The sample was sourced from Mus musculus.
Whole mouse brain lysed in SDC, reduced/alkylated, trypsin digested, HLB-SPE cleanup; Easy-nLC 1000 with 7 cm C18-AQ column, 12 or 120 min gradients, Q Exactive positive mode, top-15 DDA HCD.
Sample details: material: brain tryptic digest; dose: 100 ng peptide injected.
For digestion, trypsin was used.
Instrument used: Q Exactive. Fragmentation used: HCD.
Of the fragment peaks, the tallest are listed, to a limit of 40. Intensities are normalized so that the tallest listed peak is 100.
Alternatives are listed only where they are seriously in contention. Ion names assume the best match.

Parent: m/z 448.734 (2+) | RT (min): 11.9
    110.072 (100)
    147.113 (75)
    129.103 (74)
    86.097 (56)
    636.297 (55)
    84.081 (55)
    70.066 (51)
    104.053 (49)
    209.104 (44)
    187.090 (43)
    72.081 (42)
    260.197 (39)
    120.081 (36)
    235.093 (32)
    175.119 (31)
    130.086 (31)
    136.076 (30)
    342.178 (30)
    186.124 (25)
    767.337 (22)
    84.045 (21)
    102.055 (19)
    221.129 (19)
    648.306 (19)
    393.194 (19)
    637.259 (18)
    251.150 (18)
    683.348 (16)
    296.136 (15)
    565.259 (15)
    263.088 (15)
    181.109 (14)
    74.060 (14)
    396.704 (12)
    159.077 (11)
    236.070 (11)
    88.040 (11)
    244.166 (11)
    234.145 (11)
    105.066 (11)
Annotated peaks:
147.113	y1 +K
260.197	y2 +I
209.104	b2 +HA
296.136	b3 +S
637.259	b6 +PED
129.103	y1-H2O
130.086	y1-NH3
181.109	a2
70.066	P immonium
84.045	E-H2O immonium
84.081	K-NH3 immonium
86.097	L/I immonium
88.040	D immonium
102.055	E immonium
110.072	H immonium
Best hit: HASPEDIK, 0.99
Bond coverage: 4 of 7; Precursor neutral mass: 895.453 Da; Order not fixed by the main ion series: H1-A2, P4-D6